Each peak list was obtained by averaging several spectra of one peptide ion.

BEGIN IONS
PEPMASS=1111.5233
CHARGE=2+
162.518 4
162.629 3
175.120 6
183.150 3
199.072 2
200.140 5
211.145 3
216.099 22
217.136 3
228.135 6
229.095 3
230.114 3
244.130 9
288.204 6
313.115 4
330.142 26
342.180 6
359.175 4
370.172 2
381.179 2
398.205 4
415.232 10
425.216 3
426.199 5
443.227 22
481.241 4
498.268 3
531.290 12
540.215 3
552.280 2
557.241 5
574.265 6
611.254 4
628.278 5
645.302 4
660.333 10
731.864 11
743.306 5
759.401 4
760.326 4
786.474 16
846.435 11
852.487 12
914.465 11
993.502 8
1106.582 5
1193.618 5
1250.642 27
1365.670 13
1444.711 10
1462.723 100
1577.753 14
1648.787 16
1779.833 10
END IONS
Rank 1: TNNLMADPN[+0.9840]GSLFSVEGGEIR 0.99
Mods: deamidation on N9 | Molecular formula: C93H148N26O35S | Bond coverage: 17 of 20 | Order not fixed by the main ion series: T1-N2, G17-E19
Marked peaks: [(175.120, "y(1)"), (199.072, "b(2)-NH3"), (200.140, "int(NL-CO)"), (216.099, "b(2)"), (228.135, "int(NL)"), (229.095, "int(NN)"), (288.204, "y(2)"), (313.115, "b(3)-NH3"), (330.142, "b(3)"), (342.180, "int(NNL)"), (359.175, "int(NLM)"), (415.232, "a(4)"), (425.216, "b(4)-H2O"), (426.199, "b(4)-NH3"), (443.227, "b(4)"), (531.290, "y(5)"), (557.241, "b(5)-NH3"), (574.265, "b(5)"), (628.278, "b(6)-NH3"), (645.302, "b(6)"), (660.333, "y(6)"), (731.864, "y(14)(2+)"), (743.306, "b(7)-NH3"), (759.401, "y(7)"), (760.326, "b(7)"), (846.435, "y(8)"), (993.502, "y(9)"), (1106.582, "y(10)"), (1193.618, "y(11)"), (1250.642, "y(12)"), (1365.670, "y(13)"), (1444.711, "y(14)-H2O"), (1462.723, "y(14)"), (1577.753, "y(15)"), (1648.787, "y(16)"), (1779.833, "y(17)")]

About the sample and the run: The sample was prepared from Escherichia coli. The data were collected using HCD fragmentation.